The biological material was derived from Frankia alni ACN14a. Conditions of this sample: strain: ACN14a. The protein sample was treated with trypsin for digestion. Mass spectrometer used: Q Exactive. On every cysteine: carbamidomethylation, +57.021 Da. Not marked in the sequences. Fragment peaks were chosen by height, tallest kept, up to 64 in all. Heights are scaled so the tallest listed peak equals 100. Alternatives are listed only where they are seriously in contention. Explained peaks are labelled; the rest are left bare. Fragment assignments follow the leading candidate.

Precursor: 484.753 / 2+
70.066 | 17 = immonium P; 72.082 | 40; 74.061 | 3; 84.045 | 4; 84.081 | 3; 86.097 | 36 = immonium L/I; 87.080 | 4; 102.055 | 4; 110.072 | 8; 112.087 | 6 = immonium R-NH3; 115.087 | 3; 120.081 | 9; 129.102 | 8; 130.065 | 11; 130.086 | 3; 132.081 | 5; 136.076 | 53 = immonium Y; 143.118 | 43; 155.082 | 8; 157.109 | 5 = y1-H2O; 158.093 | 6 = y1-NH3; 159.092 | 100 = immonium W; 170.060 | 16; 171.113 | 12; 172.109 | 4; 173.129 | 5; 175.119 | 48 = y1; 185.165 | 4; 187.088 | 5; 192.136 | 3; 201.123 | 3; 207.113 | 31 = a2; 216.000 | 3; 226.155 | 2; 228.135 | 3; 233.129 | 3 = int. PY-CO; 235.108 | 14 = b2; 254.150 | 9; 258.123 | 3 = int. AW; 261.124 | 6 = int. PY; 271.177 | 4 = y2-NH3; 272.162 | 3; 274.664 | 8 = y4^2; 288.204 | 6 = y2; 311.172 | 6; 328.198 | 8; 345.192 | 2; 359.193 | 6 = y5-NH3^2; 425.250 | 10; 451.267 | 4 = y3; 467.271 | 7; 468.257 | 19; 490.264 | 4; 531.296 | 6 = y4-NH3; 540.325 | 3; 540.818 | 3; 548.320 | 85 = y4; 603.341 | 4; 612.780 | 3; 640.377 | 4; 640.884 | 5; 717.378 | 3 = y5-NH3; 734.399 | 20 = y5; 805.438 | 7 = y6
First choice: YAWPYLR
Confidence: very high, 99%
Lower-ranked matches: nothing close
Calculated mass: 967.4916 Da
Explained intensity: 61%
Bonds covered: 6 of 6
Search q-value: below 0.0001
Protein match: Short chain dehydrogenase (FRAAL3426, Q0RK88)
Taxon: Frankia alni
Residues the ladder does not order: none